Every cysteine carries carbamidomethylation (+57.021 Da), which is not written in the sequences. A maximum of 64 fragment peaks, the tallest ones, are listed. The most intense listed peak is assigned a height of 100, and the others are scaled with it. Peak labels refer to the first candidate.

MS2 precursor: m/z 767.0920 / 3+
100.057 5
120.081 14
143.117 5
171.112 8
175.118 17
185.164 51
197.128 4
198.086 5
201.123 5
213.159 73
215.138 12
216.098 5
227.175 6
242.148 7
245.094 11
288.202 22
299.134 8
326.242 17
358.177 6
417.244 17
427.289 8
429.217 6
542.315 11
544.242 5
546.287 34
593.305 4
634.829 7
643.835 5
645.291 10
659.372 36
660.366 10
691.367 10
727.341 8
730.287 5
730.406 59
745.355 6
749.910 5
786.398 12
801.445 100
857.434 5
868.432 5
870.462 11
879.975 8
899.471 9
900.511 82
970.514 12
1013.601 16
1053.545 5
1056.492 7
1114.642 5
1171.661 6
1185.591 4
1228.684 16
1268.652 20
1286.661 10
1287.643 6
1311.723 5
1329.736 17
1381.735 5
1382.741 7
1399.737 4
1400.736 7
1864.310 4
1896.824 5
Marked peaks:
- 175.12: y1
- 288.20: y2
- 417.24: y3
- 546.29: y4
- 659.37: y5
- 730.41: y6
- 801.45: y7
- 900.51: y8
- 1013.60: y9
- 1114.64: y10
- 1171.66: y11
- 1228.68: y12
- 1329.74: y13
- 213.16: b2
- 326.24: b3
- 427.29: b4
- 542.32: b5
- 786.40: b7
- 970.51: b9
- 1286.66: b13
- 1399.74: b14
- 1311.72: y13-H2O
- 1382.74: y14-H2O
- 870.46: y17-H2O²⁺
- 1268.65: b13-H2O
- 1381.74: b14-H2O
- 185.16: a2
- 143.12: int(VA-CO)
- 171.11: int(VA)
- 197.13: int(IT-H2O)
- 198.09: int(TGG-H2O)
- 215.14: int(IT)
- 216.10: int(TGG)
- 227.18: int(LI)
- 242.15: int(VAA)
- 245.09: int(PM[+15.9949])
- 358.18: int(PM[+15.9949]L)
- 429.22: int(PM[+15.9949]LA)
- 1400.74: b14 isotope
First choice: VLITDPM[+15.9949]LATGGTIVAALEELR
Estimated confidence: 99%
Chemical formula: C101H175N25O33S | Theoretical neutral mass: 2298.2505 Da | Error: +1.6 ppm | Explained intensity: 82% | Residues the ladder does not order: V1-L2, P6-M7, L8-A9

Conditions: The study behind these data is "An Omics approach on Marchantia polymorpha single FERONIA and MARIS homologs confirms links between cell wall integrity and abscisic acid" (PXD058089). The biological material was derived from Marchantia polymorpha. Recorded for this sample: run type: fraction series; material: thallus with rhizoids; pooled conditions: Tak-1, Tak-2, Mpfer-1, Mpmri-1; extract: strong cation exchange fractionation; fraction: SCX fraction 7. Enzyme used for proteolysis: trypsin. Data were collected with HCD fragmentation on Q Exactive Plus.